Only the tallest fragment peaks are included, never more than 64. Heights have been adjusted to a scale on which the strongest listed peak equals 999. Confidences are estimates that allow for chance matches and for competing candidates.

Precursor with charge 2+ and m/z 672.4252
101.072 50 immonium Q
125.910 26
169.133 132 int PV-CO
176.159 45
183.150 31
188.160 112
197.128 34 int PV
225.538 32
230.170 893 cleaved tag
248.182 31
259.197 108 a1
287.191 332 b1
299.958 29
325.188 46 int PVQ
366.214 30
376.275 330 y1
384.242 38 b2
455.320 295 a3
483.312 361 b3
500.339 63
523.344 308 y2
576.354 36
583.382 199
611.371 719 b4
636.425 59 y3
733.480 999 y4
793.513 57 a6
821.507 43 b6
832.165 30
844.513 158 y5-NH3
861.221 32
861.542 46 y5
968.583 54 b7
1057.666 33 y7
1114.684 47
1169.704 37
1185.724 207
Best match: (tmt)-GPVQPLFK(tmt) - 0.99
Mods: a TMT 6/10/11-plex tag on the N-terminus and a TMT 6/10/11-plex tag on K8
Formula: C59[13C]8H108N12[15N]2O14
Precursor error: -1.5 ppm
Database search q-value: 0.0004
Species: Homo sapiens
Neutral mass: 1342.836 Da
Peptide ends: one end was not made by the enzyme
Residues whose order the peaks leave open: none

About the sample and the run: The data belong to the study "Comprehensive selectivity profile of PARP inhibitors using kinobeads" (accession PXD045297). Organism of origin: Homo sapiens. Kinobeads competition pull-down with PARP inhibitors (olaparib, talazoparib, niraparib) in a lysate mix of human cell lines and placenta, in a 9-point dose-response with TMT quantification. The aim is to find kinase off-targets of each inhibitor. Recorded for this sample: material: lysate mix of HEK293, K-562, HepG2 cells and placenta; method: kinobeads pull-down, TMT labelled. The digest was prepared with trypsin.